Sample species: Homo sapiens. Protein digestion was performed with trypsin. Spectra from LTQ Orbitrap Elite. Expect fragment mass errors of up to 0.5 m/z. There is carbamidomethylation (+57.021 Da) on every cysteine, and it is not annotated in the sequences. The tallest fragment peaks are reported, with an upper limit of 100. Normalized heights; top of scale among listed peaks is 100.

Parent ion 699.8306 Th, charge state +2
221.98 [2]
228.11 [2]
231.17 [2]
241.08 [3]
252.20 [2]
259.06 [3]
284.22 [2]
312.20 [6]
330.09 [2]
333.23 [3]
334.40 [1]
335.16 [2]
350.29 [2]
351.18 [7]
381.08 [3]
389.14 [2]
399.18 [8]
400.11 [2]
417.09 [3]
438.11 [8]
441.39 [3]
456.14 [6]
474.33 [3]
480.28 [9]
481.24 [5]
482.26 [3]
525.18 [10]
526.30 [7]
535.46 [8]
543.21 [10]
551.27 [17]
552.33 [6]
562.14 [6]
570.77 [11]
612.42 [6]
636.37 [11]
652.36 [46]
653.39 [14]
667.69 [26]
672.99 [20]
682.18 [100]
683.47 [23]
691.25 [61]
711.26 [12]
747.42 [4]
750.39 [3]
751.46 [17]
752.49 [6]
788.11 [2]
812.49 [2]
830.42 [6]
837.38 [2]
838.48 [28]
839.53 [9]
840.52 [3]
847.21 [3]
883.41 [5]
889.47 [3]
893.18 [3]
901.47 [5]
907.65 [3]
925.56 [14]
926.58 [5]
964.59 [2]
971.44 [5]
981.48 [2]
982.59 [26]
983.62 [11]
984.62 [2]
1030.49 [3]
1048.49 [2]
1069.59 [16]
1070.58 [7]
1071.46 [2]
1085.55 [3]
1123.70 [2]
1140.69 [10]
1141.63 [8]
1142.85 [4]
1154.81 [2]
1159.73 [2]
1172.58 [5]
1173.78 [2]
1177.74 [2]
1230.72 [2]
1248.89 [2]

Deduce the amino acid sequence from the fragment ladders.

The precursor has m/z 699.8306 and charge 2+, which gives a neutral mass of 1397.647 Da.

The y ions, taken from the C-terminus, build up from water plus a proton (19.018):
y? 351.18: +332.16 = an open gap
y? 480.28: +129.10 = E
y? 551.27: +70.99 = A
y? 652.36: +101.09 = T
y? 751.46: +99.10 = V
y? 838.48: +87.02 = S
y? 925.56: +87.08 = S
y? 982.59: +57.03 = G
y? 1069.59: +87.00 = S
y? 1140.69: +71.10 = A
Going from the last y ion to the whole peptide (MH+): 257.96 = a gap consistent with E + E

b series (read from the N-terminus; start 1.007, a proton):
b2 259.06: +258.05 = a gap consistent with E + E
b? 474.33: +215.27 = a gap that could be K/Q + S, or N + T
b? 747.42: +273.09 = a gap that could be C(+57.02) + L/I, or S + W
b? 1048.49: +301.07 = a gap that could be D + W
Between the last b ion and the whole peptide (MH+ - H2O): 332.15 = an open gap

So far the sequence reads (258.05 Da)ASGSSVTAE(332.16 Da), with masses in place of the unread parts.

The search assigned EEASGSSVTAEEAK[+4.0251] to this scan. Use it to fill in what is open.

258.05 = EE (calculated 258.085)
332.16 = EAK[+4.0251] (calculated 332.200)
The peptide's calculated mass is 1397.646 Da.

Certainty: 0.99
Labelled peaks: 351.18: y3; 480.28: y4; 551.27: y5; 652.36: y6; 751.46: y7; 838.48: y8; 925.56: y9; 982.59: y10; 1069.59: y11; 535.46: y11^2+; 1140.69: y12; 570.77: y12^2+; 259.06: b2; 474.33: b5; 747.42: b8; 1048.49: b11; 333.23: y3-18; 964.59: y10-18; 241.08: b2-18; 312.20: b3-18; 399.18: b4-18; 456.14: b5-18; 543.21: b6-18; 830.42: b9-18; 901.47: b10-18; 1030.49: b11-18; 231.17: a2; 389.14: a4; 691.25: precursor-18^2+; 400.11: b4-18 isotope; 552.33: y5 isotope; 653.39: y6 isotope; 752.49: y7 isotope; 839.53: y8 isotope; 926.58: y9 isotope; 983.62: y10 isotope; 1070.58: y11 isotope; 1141.63: y12 isotope